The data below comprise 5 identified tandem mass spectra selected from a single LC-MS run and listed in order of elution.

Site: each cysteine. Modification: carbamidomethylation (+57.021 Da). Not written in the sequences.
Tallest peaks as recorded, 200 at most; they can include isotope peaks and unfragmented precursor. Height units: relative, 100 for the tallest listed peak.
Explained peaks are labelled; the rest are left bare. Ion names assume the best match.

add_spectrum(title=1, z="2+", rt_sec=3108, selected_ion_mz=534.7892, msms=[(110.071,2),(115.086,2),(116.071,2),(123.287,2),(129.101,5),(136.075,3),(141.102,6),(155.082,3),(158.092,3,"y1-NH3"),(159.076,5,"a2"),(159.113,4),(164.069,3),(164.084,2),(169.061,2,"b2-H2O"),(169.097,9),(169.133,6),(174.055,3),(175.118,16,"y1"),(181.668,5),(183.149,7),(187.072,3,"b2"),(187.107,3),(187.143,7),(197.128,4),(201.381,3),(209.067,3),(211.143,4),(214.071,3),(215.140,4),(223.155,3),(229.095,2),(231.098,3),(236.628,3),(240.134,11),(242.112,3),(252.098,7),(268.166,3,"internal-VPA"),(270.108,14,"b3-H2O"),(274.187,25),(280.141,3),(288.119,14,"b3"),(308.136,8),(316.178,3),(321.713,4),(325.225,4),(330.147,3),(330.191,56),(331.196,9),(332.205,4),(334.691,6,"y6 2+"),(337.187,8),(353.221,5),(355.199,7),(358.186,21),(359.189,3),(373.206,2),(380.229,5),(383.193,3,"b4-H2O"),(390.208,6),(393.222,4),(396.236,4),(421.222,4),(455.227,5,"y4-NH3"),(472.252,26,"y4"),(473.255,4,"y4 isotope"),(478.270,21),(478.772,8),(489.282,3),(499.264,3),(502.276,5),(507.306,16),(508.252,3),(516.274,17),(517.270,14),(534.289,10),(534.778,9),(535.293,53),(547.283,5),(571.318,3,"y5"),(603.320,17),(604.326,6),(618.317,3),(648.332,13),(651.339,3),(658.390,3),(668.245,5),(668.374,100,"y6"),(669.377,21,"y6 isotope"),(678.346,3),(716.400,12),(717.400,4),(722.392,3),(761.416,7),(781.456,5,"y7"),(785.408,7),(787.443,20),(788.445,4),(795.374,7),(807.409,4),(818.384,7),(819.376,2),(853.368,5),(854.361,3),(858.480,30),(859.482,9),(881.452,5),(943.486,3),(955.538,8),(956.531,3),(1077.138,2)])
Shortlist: {"EGTLPVPAER": 0.99}
Probable second peptide in the scan: LPAALTQAQR, 2+, precursor 534.81. Ions: 211.14 b2, 353.22 b4, 502.28 y4, 603.32 y5, 787.44 y7, 858.48 y8, 955.54 y9

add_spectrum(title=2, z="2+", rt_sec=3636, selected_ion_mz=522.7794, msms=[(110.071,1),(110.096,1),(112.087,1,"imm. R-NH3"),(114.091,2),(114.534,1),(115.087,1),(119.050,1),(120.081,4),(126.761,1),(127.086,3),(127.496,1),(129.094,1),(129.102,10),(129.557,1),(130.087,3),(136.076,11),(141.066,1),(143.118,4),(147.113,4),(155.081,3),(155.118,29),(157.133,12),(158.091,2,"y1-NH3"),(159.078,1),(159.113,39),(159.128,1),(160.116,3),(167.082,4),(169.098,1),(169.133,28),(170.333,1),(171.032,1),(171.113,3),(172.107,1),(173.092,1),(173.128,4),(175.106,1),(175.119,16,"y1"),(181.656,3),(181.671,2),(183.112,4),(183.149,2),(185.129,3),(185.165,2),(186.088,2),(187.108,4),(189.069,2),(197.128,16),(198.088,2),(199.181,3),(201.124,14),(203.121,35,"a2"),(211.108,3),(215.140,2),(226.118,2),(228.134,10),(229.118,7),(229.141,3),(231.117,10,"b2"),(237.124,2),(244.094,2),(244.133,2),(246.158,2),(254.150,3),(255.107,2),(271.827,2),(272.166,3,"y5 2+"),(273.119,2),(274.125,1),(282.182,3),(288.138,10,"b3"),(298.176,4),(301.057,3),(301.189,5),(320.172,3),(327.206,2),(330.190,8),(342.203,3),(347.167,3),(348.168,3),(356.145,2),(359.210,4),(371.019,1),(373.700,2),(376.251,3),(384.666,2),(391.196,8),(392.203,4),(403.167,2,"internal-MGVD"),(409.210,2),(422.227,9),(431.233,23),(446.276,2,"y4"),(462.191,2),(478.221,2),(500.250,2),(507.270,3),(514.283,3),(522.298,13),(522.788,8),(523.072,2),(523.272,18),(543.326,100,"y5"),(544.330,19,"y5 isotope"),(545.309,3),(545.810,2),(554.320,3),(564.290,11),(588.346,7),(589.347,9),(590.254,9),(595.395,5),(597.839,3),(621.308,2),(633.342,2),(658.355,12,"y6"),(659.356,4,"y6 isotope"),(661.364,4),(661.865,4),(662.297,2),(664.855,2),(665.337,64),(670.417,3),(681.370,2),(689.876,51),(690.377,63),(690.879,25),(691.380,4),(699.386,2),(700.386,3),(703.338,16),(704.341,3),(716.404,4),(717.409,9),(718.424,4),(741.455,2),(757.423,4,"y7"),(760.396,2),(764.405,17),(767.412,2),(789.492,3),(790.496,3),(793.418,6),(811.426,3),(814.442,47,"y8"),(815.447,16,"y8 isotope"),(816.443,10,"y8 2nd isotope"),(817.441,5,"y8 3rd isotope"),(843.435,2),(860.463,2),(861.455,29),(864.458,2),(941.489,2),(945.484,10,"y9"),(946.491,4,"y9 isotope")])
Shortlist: {"VMGVDPGLTR": 0.99}

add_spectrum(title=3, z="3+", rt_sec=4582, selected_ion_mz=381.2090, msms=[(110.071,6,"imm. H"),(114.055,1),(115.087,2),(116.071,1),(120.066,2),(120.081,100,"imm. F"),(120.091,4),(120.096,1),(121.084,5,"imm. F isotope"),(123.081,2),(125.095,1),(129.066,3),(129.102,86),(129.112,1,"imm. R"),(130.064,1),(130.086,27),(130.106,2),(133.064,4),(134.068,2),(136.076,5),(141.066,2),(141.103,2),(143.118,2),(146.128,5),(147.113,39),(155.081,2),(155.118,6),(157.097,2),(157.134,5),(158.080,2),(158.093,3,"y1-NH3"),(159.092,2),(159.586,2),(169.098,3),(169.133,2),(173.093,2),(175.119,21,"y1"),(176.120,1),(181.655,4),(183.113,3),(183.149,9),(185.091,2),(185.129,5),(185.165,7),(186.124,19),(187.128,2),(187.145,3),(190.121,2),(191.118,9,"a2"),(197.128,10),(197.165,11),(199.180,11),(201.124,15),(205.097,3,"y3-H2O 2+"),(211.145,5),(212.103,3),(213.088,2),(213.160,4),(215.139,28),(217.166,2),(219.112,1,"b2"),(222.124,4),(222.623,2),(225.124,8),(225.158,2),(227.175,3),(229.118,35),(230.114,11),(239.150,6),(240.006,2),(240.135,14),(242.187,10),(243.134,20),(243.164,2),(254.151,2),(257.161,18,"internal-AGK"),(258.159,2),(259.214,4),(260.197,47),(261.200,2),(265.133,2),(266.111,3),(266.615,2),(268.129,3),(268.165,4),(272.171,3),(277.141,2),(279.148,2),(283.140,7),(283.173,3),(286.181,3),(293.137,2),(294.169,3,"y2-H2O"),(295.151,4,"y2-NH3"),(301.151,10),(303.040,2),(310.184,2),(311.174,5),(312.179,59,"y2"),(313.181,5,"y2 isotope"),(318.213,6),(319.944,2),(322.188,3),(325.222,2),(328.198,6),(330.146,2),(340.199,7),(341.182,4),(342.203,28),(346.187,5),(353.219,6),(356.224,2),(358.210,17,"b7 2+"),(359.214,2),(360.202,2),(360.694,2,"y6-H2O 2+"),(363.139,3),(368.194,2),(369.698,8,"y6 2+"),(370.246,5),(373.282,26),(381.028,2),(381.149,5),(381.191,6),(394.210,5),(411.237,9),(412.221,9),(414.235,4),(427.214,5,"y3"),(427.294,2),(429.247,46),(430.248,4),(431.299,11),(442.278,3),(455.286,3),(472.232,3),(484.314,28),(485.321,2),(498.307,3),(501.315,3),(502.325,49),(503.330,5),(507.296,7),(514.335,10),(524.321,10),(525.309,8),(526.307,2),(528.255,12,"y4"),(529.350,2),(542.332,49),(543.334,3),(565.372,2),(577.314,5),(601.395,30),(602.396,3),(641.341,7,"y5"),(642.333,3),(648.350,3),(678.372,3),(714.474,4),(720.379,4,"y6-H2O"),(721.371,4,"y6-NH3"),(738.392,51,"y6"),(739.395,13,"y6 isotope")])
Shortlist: {"FAGKPLTDHR": 0.99}

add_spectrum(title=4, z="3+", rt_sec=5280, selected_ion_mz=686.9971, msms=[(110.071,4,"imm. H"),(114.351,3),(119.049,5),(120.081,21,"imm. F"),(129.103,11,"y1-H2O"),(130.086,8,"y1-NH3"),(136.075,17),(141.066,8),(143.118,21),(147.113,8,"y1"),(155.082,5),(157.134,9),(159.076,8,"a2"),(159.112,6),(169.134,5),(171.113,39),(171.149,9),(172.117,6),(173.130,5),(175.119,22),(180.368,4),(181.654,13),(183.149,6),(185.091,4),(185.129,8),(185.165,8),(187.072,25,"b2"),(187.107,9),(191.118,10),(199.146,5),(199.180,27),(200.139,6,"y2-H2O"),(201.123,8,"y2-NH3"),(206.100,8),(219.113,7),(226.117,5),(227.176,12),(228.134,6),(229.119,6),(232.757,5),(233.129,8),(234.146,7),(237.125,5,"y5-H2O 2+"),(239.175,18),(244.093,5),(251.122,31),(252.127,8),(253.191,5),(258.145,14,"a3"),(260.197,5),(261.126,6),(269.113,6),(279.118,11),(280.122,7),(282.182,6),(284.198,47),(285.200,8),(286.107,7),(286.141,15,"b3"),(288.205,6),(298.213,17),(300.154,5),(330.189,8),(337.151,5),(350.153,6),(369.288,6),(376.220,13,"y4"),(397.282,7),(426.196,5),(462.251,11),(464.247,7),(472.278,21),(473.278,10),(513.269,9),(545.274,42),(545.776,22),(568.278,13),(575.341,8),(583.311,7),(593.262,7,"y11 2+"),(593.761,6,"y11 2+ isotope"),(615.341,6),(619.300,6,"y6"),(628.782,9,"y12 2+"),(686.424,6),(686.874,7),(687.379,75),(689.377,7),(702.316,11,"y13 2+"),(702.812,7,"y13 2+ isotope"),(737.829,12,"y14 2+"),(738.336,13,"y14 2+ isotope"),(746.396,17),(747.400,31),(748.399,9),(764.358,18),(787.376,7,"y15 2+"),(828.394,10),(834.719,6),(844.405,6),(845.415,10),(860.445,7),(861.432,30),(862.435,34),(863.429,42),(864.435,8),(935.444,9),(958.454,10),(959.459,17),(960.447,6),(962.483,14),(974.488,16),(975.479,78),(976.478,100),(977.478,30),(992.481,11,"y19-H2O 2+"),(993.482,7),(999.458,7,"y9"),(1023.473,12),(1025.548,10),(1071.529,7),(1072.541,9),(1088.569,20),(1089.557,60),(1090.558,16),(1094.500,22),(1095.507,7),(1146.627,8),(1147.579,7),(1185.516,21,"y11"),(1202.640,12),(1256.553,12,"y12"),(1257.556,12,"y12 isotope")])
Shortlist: {"GEVLSVAFAGEDQHQDTGAK": 0.99}
Probable second peptide in the scan: VALINNGNLGMVR, 2+, precursor 685.88. Ions: 171.11 b2, 175.12 y1, 284.20 b3, 397.28 b4, 462.25 y4, 689.38 y6, 746.40 y7, 860.45 y8, 974.49 y9

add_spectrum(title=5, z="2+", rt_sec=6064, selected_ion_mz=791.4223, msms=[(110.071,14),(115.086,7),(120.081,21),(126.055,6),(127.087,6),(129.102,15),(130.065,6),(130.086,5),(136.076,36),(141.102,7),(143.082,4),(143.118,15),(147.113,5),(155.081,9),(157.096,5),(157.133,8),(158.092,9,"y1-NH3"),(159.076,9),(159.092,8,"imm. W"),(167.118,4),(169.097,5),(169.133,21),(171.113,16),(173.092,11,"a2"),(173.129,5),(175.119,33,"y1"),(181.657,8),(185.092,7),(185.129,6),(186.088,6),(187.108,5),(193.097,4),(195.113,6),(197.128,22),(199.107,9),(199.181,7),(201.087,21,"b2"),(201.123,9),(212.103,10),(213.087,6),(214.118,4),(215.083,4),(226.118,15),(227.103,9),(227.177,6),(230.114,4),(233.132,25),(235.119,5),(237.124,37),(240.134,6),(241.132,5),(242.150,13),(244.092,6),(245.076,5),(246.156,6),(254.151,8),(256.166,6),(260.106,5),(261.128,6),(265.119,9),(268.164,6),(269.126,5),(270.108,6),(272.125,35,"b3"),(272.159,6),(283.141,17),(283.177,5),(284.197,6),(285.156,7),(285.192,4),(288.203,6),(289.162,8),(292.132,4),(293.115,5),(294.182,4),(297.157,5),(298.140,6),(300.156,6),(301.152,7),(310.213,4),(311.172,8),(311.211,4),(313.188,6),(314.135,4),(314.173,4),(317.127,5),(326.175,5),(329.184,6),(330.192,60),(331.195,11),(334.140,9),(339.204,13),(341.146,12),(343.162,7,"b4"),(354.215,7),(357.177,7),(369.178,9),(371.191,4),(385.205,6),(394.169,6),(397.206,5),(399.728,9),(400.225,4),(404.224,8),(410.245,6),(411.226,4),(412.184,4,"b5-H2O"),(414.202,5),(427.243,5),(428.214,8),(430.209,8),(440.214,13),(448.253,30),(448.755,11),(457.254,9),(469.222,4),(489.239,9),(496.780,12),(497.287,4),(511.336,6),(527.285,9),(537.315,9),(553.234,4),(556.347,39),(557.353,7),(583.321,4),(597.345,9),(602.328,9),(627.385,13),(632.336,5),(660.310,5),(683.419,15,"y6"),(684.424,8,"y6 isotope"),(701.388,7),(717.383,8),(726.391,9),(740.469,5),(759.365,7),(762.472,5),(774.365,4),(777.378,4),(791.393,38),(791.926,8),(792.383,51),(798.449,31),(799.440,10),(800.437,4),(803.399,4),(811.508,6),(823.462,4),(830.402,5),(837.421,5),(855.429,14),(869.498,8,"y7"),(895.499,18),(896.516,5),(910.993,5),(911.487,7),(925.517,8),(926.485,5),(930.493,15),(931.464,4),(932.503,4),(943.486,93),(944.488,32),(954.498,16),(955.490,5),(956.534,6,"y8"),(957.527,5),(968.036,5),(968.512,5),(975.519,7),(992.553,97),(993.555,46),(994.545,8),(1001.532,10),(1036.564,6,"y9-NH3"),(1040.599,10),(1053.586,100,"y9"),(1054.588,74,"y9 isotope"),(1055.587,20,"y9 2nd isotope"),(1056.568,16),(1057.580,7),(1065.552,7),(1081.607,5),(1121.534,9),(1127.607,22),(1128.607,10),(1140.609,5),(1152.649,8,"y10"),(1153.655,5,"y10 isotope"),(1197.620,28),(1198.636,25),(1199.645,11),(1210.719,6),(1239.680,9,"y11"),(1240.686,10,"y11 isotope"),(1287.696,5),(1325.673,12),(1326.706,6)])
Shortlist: {"AEAASVPSWPQILGR": 0.99}
Probable second peptide in the scan: VAAAAYETAYGLTVPPPVIAENR, 3+, precursor 791.75. Ions: 171.11 b2, 242.15 b3, 289.16 y2, 313.19 b4, 489.24 y4, 602.33 y5, 777.38 b8, 798.45 y7, 895.50 y8, 992.55 y9

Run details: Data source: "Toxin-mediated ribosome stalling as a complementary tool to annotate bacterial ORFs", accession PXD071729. The sample material stems from Mycobacterium tuberculosis H37Rv. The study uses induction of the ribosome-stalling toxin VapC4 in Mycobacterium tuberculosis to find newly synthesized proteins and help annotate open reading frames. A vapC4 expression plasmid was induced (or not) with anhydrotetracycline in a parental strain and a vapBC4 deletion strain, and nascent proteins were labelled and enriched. The peptides result from digestion with trypsin. The data come from Orbitrap Eclipse.